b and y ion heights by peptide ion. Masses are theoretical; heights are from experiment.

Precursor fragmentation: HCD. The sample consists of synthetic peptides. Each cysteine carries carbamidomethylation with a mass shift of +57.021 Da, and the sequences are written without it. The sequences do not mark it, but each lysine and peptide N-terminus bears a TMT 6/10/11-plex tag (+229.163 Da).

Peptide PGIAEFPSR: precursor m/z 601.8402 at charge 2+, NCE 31
> mz[175.119]=23 = y1
> mz[359.204]=10 = y3
> mz[384.244]=8 = b2
> mz[497.328]=19 = b3
> mz[506.272]=68 = y4
> mz[568.366]=18 = b4
> mz[635.315]=6 = y5
> mz[697.408]=100 = b5
> mz[706.352]=22 = y6
> mz[819.436]=7 = y7
> mz[844.477]=67 = b6
> mz[876.457]=14 = y8
> mz[1028.561]=29 = b8

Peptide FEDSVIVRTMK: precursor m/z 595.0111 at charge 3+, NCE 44
> mz[376.276]=100 = y1
> mz[377.239]=34 = b1
> mz[382.736]=8 = y4^2+
> mz[432.270]=9 = y5^2+
> mz[488.812]=6 = y6^2+
> mz[506.281]=31 = b2
> mz[507.316]=47 = y2
> mz[538.347]=3 = y7^2+
> mz[581.863]=77 = y8^2+
> mz[588.335]=12 = b8^2+
> mz[608.364]=68 = y3
> mz[621.308]=99 = b3
> mz[638.859]=3 = b9^2+
> mz[639.376]=14 = y9^2+
> mz[703.897]=16 = y10^2+
> mz[708.340]=96 = b4
> mz[764.465]=5 = y4
> mz[807.409]=74 = b5
> mz[863.533]=3 = y5
> mz[920.493]=30 = b6
> mz[976.617]=3 = y6
> mz[1019.561]=7 = b7
> mz[1162.718]=2 = y8
> mz[1277.745]=2 = y9

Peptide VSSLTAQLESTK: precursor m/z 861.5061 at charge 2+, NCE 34
> mz[329.239]=100 = b1
> mz[376.276]=65 = y1
> mz[416.271]=43 = b2
> mz[477.323]=38 = y2
> mz[503.303]=57 = b3
> mz[564.355]=93 = y3
> mz[616.387]=65 = b4
> mz[693.398]=53 = y4
> mz[717.434]=53 = b5
> mz[788.472]=41 = b6
> mz[806.482]=51 = y5
> mz[916.530]=64 = b7
> mz[934.541]=33 = y6
> mz[1005.578]=38 = y7
> mz[1029.614]=23 = b8
> mz[1106.625]=39 = y8
> mz[1158.657]=27 = b9
> mz[1219.710]=9 = y9
> mz[1245.689]=7 = b10
> mz[1306.742]=9 = y10
> mz[1346.736]=2 = b11
> mz[1393.774]=28 = y11

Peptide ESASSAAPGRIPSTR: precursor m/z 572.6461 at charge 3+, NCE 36
> mz[175.119]=56 = y1
> mz[230.629]=2 = y4^2+
> mz[276.167]=3 = y2
> mz[359.213]=16 = b1
> mz[363.199]=2 = y3
> mz[365.222]=1 = y6^2+
> mz[442.259]=17 = y8^2+
> mz[446.245]=8 = b2
> mz[460.251]=38 = y4
> mz[477.778]=6 = y9^2+
> mz[513.296]=6 = y10^2+
> mz[517.282]=11 = b3
> mz[556.812]=6 = y11^2+
> mz[572.301]=100 = b10^2+
> mz[600.328]=9 = y12^2+
> mz[604.314]=13 = b4
> mz[628.843]=6 = b11^2+
> mz[635.847]=9 = y13^2+
> mz[679.363]=43 = y14^2+
> mz[691.346]=39 = b5
> mz[720.886]=10 = b13^2+
> mz[762.383]=71 = b6
> mz[771.410]=28 = b14^2+
> mz[786.458]=2 = y7
> mz[833.420]=57 = b7
> mz[883.511]=6 = y8
> mz[987.494]=3 = b9

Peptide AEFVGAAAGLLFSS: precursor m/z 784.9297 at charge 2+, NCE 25
> mz[193.082]=10 = y2
> mz[340.150]=25 = y3
> mz[453.234]=15 = y4
> mz[577.318]=5 = b3
> mz[676.387]=15 = b4
> mz[694.377]=5 = y7
> mz[765.414]=5 = y8
> mz[804.445]=25 = b6
> mz[875.482]=35 = b7
> mz[946.520]=30 = b8
> mz[1003.541]=100 = b9
> mz[1116.625]=85 = b10
> mz[1229.709]=45 = b11

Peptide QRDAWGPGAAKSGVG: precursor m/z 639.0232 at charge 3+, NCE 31
> mz[175.108]=5 = y2
> mz[257.669]=4 = b2^2+
> mz[315.182]=100 = b3^2+
> mz[350.701]=7 = b4^2+
> mz[358.229]=5 = b1
> mz[443.740]=18 = b5^2+
> mz[472.251]=29 = b6^2+
> mz[486.787]=46 = y9^2+
> mz[515.298]=22 = y10^2+
> mz[520.777]=15 = b7^2+
> mz[549.288]=25 = b8^2+
> mz[584.807]=29 = b9^2+
> mz[608.338]=6 = y11^2+
> mz[620.325]=17 = b10^2+
> mz[629.357]=15 = b3
> mz[676.419]=17 = y5
> mz[747.456]=25 = y6
> mz[798.954]=8 = b11^2+
> mz[818.493]=6 = y7
> mz[870.981]=16 = b13^2+
> mz[875.515]=13 = y8
> mz[886.473]=7 = b5
> mz[943.495]=14 = b6
> mz[972.568]=17 = y9
> mz[1029.589]=14 = y10
> mz[1286.705]=9 = y12

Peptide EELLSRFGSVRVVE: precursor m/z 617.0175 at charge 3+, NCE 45
> mz[148.060]=17 = y1
> mz[247.129]=11 = y2
> mz[359.213]=28 = b1
> mz[479.282]=9 = b6^2+
> mz[488.255]=100 = b2
> mz[502.298]=14 = y4
> mz[552.816]=2 = b7^2+
> mz[581.327]=6 = b8^2+
> mz[601.339]=77 = b3
> mz[624.843]=30 = b9^2+
> mz[674.377]=17 = b10^2+
> mz[681.399]=9 = y12^2+
> mz[688.399]=6 = y6
> mz[714.424]=25 = b4
> mz[745.420]=32 = y7
> mz[745.920]=5 = y13^2+
> mz[801.456]=8 = b5
> mz[892.489]=21 = y8